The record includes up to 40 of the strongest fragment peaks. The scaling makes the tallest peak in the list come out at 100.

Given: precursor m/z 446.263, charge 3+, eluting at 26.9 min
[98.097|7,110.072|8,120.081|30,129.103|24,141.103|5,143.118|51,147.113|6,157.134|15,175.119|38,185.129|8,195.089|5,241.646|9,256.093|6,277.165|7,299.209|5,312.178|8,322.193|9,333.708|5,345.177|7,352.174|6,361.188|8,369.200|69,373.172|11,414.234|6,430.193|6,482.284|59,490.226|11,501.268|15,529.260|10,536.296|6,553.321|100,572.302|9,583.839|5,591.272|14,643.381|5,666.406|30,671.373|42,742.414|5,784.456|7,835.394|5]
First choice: [+57.0215]-IKDTGVIALGHR 0.85 or another sequence or form 0.15
Modifications: carbamidomethylation on the N-terminus
Chemical formula: C58H101N19O17
Calculated monoisotopic mass: 1335.7623 Da
Explained intensity: 77%
Precursor neutral mass: 1335.767 Da
Stretches of unproven order: T4-G5
Labelled peaks:
110.072 → imm. H
141.103 → b2-H2O²⁺
143.118 → a1
157.134 → int. IA-CO
175.119 → y1
185.129 → int. IA
195.089 → int. GH
241.646 → y4²⁺
277.165 → y5²⁺
299.209 → b2
312.178 → y2
333.708 → y6²⁺
345.177 → int. KDT
352.174 → y3-NH3
369.200 → y3
373.172 → int. DTGV
414.234 → b3
482.284 → y4
536.296 → y5-NH3
553.321 → y5
572.302 → b5
583.839 → y11²⁺
643.381 → a6
666.406 → y6
671.373 → b6
784.456 → b7

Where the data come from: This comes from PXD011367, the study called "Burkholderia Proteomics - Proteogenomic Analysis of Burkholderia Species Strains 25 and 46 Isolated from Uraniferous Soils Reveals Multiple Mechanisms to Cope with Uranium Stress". Material from Burkholderia sp. H5.7(2011) was analysed. Sample details: strain: SRS-46; genome: SAMN08567954; material: cells; treatment: untreated (no uranium); dose: 0 µM uranium; time: 1 day; medium: 4 M medium with 0.04% yeast extract. Digestion of the proteins employed trypsin. MS instrument: Q Exactive.